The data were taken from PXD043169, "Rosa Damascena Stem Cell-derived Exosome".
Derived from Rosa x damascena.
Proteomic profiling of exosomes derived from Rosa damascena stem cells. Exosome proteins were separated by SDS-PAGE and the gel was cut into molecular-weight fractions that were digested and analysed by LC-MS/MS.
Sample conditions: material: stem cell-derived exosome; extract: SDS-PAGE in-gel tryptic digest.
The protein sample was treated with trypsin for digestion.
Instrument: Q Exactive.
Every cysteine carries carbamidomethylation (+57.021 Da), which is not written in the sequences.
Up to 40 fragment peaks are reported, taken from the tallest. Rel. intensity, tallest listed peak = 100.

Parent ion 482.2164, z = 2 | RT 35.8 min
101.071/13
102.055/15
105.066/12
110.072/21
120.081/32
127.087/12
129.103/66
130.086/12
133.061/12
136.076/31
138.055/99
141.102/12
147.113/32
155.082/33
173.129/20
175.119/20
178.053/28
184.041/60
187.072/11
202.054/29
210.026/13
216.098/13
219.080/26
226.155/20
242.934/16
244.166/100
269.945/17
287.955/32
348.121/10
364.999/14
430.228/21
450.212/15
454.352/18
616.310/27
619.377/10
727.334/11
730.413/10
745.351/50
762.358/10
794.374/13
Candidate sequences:
* AM(+15.99)EWGEPK | 99%
Modified residues: oxidation on M2
Elemental formula: C42H62N10O14S
Precursor mass error: +1.5 ppm
Backbone bonds with an ion: 5 of 7
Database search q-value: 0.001
Order taken from the database: A1-M2, G5-E6
Peaks accounted for: 147.113 y_1 | 244.166 y_2 | 430.228 y_4 | 616.310 y_5 | 745.351 y_6 | 219.080 b_2 | 348.121 b_3 | 129.103 y_1-H2O | 130.086 y_1-NH3 | 226.155 y_2-H2O | 727.334 y_6-H2O | 155.082 b_2-CH4SO | 102.055 E immonium